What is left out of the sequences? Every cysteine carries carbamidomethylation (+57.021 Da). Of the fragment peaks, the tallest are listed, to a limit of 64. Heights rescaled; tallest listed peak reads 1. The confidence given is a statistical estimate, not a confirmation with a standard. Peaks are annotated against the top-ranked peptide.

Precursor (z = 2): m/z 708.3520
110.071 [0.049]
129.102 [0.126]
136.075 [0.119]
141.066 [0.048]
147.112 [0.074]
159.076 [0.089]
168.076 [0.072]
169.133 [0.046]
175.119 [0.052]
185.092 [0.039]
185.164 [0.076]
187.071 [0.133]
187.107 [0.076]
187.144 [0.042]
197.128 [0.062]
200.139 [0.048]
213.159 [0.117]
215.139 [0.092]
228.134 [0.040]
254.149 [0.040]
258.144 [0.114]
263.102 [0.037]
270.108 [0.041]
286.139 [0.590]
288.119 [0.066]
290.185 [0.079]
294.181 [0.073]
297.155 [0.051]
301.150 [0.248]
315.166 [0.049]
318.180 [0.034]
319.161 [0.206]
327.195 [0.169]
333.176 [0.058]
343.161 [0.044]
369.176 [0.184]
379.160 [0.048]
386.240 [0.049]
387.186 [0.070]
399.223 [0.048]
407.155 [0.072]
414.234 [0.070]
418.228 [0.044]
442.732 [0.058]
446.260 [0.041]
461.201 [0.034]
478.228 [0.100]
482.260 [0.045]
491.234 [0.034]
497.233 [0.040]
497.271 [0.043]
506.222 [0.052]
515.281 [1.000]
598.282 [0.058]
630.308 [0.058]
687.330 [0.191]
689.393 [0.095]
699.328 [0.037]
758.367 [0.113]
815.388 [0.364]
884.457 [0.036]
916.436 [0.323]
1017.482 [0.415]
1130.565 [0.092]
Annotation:
- 515.281: y5
- 286.139: b3
- 1017.482: y11
- 815.388: y9
- 916.436: y10
- 301.150: y3-H2O
- 319.161: y3
- 687.330: y7
- 369.176: int GN[+0.9840]PV
- 187.071: b2
- 129.102: y1-H2O
- 213.159: int VL
- 258.144: a3
- 758.367: y8
- 1130.565: y12
- 215.139: int LT
- 159.076: a2
- 185.164: int VL-CO
- 147.112: y1
- 197.128: int PV
- 630.308: y6
- 399.223: b4
- 169.133: int PV-CO
- 482.260: b5-H2O
- 418.228: y4
- 497.271: y5-H2O
- 187.144: int LT-CO
- 270.108: int GN[+0.9840]P
- 254.149: int PVG
Likeliest peptide: ADVLTTGAGN[+0.9840]PVGDK
Conf.: confident
Elemental formula: C59H98N16O24; Theoretical neutral mass: 1414.6940 Da; Mass error: -3.2 ppm; Bonds covered: 12 of 14; Source protein: Catalase (CAT, P04040); Position in protein: 24-38; Taxon: Homo sapiens

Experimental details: The specimen is from Homo sapiens. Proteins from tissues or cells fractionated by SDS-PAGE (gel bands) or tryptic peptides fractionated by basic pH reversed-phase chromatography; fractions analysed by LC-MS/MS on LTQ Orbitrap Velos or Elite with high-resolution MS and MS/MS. Sample conditions: clinical group: histologically normal; time: adult; material: liver; extract: basic reversed-phase peptide fractionation; method: basic reversed-phase fractionation, LTQ Orbitrap Velos; fraction: 11. The digest was prepared with trypsin. Peptides were fragmented with HCD.